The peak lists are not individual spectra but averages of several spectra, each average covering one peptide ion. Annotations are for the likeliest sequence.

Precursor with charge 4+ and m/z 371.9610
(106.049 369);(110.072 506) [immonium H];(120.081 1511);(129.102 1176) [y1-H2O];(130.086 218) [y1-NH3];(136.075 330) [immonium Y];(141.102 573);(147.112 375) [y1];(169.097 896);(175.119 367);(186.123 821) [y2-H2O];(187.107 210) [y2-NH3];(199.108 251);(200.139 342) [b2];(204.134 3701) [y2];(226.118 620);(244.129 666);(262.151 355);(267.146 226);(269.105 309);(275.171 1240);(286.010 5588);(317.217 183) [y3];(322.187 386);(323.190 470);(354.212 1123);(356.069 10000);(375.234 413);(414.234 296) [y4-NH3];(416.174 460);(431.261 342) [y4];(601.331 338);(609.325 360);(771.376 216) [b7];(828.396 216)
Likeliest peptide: KAHYDGVLGINIGK
Est. probability: 99%
Mods: none | Formula: C67H109N19O19 | Monoisotopic mass: 1483.8147 Da | Explained intensity: 25% | Backbone bonds with an ion: 6 of 13 | Organism: Escherichia coli

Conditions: organism=Escherichia coli. Note that fragmentation was by HCD.